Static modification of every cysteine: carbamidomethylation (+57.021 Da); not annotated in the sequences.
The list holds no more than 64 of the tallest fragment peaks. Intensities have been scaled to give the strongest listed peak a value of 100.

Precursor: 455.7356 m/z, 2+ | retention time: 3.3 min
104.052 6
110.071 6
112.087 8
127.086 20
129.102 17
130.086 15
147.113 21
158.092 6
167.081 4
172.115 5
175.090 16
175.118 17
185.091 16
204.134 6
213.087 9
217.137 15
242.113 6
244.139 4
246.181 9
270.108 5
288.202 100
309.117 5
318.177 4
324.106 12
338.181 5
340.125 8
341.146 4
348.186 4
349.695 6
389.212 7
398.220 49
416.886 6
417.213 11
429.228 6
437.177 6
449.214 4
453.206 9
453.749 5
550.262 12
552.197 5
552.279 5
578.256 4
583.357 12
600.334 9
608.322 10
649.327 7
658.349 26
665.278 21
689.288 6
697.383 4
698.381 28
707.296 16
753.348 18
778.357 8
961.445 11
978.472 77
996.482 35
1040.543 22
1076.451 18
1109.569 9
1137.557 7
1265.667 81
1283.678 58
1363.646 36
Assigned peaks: y1+ at 147.11; y2+ at 246.18; y5+ at 583.36; y6+ at 698.38; y6++ at 349.70; y7++ at 398.22; b2+ at 213.09; b5+ at 552.20; b6+ at 665.28; y1-H2O+ at 129.10; y1-NH3+ at 130.09; y7-H2O++ at 389.21; a2+ at 185.09; internal-SHI at 338.18; internal-DSH at 340.13; internal-PDSH at 437.18; internal-DSHI at 453.21; internal-PDSHI at 550.26; internal-PDSHIV at 649.33; imm. H at 110.07
Peptide matches:
  DPDSHIVK [confident]
Modified residues: none | Theoretical neutral mass: 909.4556 Da | Matched intensity: 27% | Cleavages seen: 6 of 7 | Observed mass: 909.457 Da

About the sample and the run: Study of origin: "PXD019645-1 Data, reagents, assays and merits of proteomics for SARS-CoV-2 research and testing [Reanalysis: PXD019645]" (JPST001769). Proteins were digested with trypsin. The measurements were made on Orbitrap Fusion Lumos.